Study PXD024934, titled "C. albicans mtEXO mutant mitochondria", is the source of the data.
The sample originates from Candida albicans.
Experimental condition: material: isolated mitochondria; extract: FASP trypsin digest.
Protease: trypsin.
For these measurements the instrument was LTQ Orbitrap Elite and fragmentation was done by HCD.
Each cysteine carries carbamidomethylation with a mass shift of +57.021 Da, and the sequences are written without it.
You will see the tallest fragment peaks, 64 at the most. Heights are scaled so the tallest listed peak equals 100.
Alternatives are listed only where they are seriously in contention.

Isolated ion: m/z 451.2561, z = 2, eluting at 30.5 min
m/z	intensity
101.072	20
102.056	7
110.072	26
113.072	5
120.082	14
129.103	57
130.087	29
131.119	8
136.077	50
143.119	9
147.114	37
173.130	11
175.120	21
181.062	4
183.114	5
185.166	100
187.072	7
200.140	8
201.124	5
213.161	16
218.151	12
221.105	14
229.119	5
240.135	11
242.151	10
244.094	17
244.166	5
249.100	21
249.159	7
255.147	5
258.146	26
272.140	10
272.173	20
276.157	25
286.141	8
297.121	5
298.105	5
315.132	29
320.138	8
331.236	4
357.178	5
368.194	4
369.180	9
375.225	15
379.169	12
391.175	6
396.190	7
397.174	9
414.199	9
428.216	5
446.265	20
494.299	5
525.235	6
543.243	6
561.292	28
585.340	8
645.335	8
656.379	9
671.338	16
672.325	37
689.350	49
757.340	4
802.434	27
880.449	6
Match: VLQDAVEK, probability 0.99
Modifications: none
Elemental formula: C39H68N10O14
Mass error: +6.6 ppm
Explained intensity: 62%
Backbone bonds with an ion: 7 of 7
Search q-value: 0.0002
Protein: 2-dehydropantolactone reductase (CAALFM_C306860CA, Q5ADM5)
Position in protein: 130-137
Precursor neutral mass: 900.498 Da
Fragment ions: 101.07: Q immonium, 102.06: E immonium, 129.10: y_1-H2O, 130.09: y_1-NH3, 147.11: y_1, 185.17: a_2, 187.07: int(DA), 201.12: int(VE-CO), 213.16: b_2, 229.12: int(VE), 242.15: int(LQ), 244.09: int(QD), 258.15: y_2-H2O, 272.14: y_5-H2O++, 276.16: y_2, 286.14: int(DAV), 315.13: int(QDA), 357.18: int(LQD), 375.23: y_3, 414.20: int(QDAV), 428.22: int(LQDA), 446.27: y_4, 561.29: y_5, 671.34: y_6-H2O, 672.33: y_6-NH3, 689.35: y_6, 802.43: y_7